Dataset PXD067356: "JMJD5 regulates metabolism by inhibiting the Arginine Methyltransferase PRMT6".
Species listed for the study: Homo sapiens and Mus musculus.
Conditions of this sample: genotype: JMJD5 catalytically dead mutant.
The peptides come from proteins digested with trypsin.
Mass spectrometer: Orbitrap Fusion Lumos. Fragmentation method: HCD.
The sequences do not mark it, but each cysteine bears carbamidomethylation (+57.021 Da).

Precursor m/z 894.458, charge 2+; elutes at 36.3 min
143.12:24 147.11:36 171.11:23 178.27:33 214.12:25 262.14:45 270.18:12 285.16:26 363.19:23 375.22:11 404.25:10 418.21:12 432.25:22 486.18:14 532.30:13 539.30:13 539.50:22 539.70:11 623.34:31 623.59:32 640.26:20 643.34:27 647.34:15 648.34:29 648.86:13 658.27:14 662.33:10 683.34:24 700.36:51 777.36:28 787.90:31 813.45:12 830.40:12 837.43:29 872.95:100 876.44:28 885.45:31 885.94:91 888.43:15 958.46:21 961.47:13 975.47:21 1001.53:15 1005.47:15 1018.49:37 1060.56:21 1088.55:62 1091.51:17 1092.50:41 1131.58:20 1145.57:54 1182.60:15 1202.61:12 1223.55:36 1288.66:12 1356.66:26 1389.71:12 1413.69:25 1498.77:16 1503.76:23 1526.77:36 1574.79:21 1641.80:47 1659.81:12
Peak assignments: [(147.11, "y1 +K"), (262.14, "y2 +D"), (375.22, "y3 +L"), (432.25, "y4 +G"), (643.34, "y6 +PN"), (700.36, "y7 +G"), (813.45, "y8 +L"), (1001.53, "y10 +TS"), (1288.66, "y12 +MR"), (1389.71, "y13 +T"), (1503.76, "y14 +N"), (1574.79, "y15 +A"), (787.90, "y15²⁺"), (837.43, "y16²⁺ +V"), (214.12, "b2 +(+43.01)-AV"), (285.16, "b3 +A"), (888.43, "b8"), (975.47, "b9 +S"), (1088.55, "b10 +L"), (1145.57, "b11 +G"), (1356.66, "b13 +PN"), (1413.69, "b14 +G"), (1526.77, "b15 +L"), (1641.80, "b16 +D"), (683.34, "y7-NH3"), (1060.56, "a10"), (1498.77, "a15"), (885.45, "precursor-H2O²⁺"), (885.94, "precursor-NH3²⁺"), (143.12, "int(VA-CO)"), (171.11, "int(VA)")]
Call: (+43.01)-AVANTMRTSLGPNGLDK [0.85]
Mods: carbamylation on the N-terminus
Explained intensity: 56%
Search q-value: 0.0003
Precursor neutral mass: 1786.901 Da
Residues the ladder does not order: M6-R7, P12-N13